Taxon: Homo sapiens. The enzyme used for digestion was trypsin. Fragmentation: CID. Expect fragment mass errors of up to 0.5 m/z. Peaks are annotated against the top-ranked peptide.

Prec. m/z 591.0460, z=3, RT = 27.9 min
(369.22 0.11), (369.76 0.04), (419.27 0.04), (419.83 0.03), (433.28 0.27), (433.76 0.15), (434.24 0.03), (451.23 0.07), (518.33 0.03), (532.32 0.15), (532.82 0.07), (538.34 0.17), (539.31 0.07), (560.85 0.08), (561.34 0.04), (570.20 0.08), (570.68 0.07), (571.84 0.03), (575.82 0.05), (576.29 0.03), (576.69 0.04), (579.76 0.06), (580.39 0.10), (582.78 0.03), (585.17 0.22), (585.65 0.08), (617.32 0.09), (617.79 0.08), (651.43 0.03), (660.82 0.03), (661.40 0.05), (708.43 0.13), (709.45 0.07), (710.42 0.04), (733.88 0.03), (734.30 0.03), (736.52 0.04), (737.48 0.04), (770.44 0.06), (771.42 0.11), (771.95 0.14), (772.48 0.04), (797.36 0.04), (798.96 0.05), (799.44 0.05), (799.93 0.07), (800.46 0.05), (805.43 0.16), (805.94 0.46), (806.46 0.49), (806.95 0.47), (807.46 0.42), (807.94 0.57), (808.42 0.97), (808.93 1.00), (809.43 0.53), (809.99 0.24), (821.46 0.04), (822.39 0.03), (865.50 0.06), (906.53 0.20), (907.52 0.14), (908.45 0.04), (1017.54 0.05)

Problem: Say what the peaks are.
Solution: y1 +K(tmtpro) at 451.23; y2 +S at 538.34; y3 +L at 651.43; y4 +G at 708.43; y6 +PT at 906.53; b1^2 +(tmtpro)-K(tmtpro) at 369.22; b2 +Q at 865.50; b2^2 at 433.76; b4^2 +PT at 532.32; b5^2 +G at 560.85; b6^2 +L at 617.32; precursor-18^3 at 585.17; y2 M+1 at 539.31; y6 M+1 at 907.52

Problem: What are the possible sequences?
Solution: (tmtpro)-K(tmtpro)QPTGLSK(tmtpro) (confident)

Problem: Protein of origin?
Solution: Multiple myeloma tumor-associated protein 2 (MMTAG2, Q9BU76), residues 89 to 96.

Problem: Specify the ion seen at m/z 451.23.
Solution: It is y1 at m/z 451.23: the last residue (K), charge 1+.